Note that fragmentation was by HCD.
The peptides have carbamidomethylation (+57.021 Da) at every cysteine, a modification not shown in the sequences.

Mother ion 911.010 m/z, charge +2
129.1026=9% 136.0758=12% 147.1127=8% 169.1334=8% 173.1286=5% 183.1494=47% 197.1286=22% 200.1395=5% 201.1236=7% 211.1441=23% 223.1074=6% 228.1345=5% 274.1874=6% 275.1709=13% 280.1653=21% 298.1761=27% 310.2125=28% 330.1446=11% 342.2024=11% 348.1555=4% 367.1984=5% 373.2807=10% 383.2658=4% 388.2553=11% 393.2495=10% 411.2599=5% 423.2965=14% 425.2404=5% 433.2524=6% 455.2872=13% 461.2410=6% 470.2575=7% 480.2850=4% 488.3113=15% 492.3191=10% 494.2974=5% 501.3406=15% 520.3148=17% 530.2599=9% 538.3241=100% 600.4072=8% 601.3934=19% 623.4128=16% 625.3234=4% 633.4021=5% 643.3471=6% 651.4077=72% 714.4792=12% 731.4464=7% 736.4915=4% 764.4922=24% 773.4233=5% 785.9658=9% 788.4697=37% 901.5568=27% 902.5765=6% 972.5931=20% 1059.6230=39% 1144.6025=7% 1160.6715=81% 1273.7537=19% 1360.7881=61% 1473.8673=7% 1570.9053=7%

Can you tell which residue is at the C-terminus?
Residue: lysine (K).

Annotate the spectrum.
y1-H2O = 129.10, imm. Y = 136.08, y1 = 147.11, internal PI-CO = 183.15, y2-H2O = 200.14, y2-NH3 = 201.12, internal PI = 211.14, a2 = 223.11, y3 = 275.17, internal SPI-H2O = 280.17, internal SPI = 298.18, b3-H2O = 330.14, b3 = 348.16, internal VLLG = 383.27, y4 = 388.26, internal PISI = 411.26, b4 = 461.24, y5 = 501.34, b5-H2O = 530.26, y6 = 600.41, b6-H2O = 643.35, y7 = 731.45, y16^2+ = 785.97, y8 = 788.47, y9 = 901.56, y10 = 972.59, y11 = 1059.62, y12 = 1160.67, y13 = 1273.75, y14 = 1360.79, y15 = 1473.87

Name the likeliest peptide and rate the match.
YSPISITSALGMVLLGAK
Probability: 99%

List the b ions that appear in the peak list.
b3 and b4.

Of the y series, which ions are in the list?
y1, y3, y4, y5, y6, y7, y8, y9, y10, y11, y12, y13, y14, y15 and y16.

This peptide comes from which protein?
Serpin B3 (SERPINB3, P29508), residues 29 to 46 (not unique: other genes encoding it, 1).

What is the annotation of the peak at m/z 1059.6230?
m/z 1059.6230 is due to y11, that is, the last 11 residues (SALGMVLLGAK), charge 1+.